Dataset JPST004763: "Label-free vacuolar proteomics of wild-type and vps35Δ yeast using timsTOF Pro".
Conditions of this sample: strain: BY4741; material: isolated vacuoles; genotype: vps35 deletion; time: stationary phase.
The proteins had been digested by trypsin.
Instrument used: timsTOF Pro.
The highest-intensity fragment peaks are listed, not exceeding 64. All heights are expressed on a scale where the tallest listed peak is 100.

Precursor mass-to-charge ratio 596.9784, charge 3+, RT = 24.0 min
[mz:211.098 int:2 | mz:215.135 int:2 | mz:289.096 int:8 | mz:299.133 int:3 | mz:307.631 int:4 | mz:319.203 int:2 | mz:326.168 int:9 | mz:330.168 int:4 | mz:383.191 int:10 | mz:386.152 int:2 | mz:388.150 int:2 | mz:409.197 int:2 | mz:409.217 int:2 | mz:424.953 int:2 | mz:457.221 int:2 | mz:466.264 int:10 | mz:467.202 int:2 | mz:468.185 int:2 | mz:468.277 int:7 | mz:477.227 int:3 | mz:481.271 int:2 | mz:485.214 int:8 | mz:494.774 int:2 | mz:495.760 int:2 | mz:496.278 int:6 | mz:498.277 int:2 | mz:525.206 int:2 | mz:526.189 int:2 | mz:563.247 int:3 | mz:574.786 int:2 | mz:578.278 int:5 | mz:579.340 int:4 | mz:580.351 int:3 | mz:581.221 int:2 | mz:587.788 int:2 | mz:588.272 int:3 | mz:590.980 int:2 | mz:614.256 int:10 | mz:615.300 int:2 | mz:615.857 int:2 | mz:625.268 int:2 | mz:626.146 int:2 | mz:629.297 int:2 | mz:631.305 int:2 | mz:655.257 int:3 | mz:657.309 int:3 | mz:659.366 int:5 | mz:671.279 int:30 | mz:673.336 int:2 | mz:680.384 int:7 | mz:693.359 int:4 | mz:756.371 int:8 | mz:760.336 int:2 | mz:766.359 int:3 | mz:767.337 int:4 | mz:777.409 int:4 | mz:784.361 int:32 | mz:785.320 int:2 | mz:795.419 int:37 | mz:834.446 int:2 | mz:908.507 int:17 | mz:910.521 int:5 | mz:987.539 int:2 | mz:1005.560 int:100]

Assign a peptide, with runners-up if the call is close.
C[Carbamidomethyl]QPVEGLPLDTLFTAK
Est. probability: 0.99

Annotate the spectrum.
289.096 b_2, 319.203 y_3, 326.168 internal PVE, 383.191 internal PVEG, 386.152 b_3, 457.221 a_4, 466.264 y_4, 467.202 b_4-H2O, 468.185 b_4-NH3, 485.214 b_4, 494.774 y_9-NH3++, 496.278 internal PVEGL, 579.340 y_5, 590.980 parent-H2O+++, 614.256 b_5, 671.279 b_6, 756.371 a_7, 766.359 b_7-H2O, 767.337 b_7-NH3, 777.409 y_7-H2O, 784.361 b_7, 795.419 y_7, 908.507 y_8, 987.539 y_9-H2O, 1005.560 y_9

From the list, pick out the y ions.
y3, y4, y5, y7, y8 and y9.

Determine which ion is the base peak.
The annotation at m/z 1005.560 is y_9, which stands for the last 9 residues (PLDTLFTAK), charge 1+.

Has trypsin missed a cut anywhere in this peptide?
It has none.